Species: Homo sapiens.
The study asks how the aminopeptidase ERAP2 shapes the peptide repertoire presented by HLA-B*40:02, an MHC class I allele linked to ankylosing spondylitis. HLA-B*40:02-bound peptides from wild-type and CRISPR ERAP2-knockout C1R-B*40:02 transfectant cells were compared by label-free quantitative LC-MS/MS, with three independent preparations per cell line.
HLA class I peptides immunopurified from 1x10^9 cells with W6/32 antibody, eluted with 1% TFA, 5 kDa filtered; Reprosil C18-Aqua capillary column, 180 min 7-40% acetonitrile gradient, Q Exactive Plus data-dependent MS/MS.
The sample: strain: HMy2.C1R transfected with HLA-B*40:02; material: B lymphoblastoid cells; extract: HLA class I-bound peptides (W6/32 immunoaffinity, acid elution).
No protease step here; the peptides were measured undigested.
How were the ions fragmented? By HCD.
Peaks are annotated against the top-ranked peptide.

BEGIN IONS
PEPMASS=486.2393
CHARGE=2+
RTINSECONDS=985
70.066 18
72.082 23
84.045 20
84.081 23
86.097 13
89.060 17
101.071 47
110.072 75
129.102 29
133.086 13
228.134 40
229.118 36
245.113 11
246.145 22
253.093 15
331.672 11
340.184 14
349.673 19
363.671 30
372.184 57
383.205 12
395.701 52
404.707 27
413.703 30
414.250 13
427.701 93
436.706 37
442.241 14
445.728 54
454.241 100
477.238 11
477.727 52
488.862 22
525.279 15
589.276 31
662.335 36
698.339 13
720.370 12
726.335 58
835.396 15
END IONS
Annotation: 246.15 [y2], 383.21 [y3], 442.24 [b4], 589.28 [b5], 726.34 [b6], 363.67 [b6++], 427.70 [b7++], 228.13 [y2-H2O], 229.12 [y2-NH3], 525.28 [b5-CH4SO], 662.34 [b6-CH4SO], 698.34 [a6], 454.24 [p-CH4SO++], 477.24 [p-H2O++], 477.73 [p-NH3++], 72.08 [imm V], 84.05 [imm E-H2O], 101.07 [imm Q], 110.07 [imm H]
Candidate peptides:
- REGVM[Oxidation]HQV - 98%
Theoretical neutral mass: 970.4654 Da | Precursor mass error: -1.4 ppm | Matched intensity: 59% | Taxon: Homo sapiens | Precursor neutral mass: 970.464 Da | Residues whose order the peaks leave open: R1-V4